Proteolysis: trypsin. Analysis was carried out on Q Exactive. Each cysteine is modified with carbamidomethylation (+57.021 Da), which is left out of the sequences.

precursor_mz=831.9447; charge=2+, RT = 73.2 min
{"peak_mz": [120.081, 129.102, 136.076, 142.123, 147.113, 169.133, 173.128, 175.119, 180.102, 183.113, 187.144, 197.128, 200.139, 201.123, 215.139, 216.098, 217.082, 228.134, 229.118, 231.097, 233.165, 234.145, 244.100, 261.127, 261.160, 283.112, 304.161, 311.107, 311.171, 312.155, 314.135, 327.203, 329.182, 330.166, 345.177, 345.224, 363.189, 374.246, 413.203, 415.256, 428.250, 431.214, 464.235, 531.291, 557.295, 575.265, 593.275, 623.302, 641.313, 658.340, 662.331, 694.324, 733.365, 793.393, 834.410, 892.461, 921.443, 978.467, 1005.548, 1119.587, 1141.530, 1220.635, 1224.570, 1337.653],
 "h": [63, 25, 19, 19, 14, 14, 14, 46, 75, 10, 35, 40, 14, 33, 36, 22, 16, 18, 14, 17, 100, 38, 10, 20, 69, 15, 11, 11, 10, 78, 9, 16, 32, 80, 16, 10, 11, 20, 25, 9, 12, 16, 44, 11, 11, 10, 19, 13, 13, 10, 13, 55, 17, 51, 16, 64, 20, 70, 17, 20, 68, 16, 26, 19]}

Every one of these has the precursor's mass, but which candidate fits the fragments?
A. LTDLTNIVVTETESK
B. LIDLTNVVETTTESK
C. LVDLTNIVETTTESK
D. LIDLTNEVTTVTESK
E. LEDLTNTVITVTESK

Answer A: LTDLTNIVVTETESK. How many b and y ions match? 14 for A, 4 for B, 4 for C, 4 for D and 4 for E.

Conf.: very strong
Fragment matches: 129.102 y1-H2O; 147.113 y1; 187.144 a2; 197.128 b2-H2O; 215.139 b2; 234.145 y2; 311.171 int(LTN-H2O); 312.155 b3-H2O; 327.203 int(NIV); 329.182 int(LTN); 330.166 b3; 345.177 y3-H2O; 363.189 y3; 428.250 int(TNIV); 431.214 int(TDLT); 464.235 y4; 575.265 y5-H2O; 593.275 y5; 641.313 b6-NH3; 658.340 b6; 694.324 y6; 793.393 y7; 892.461 y8; 1005.548 y9; 1119.587 y10; 1220.635 y11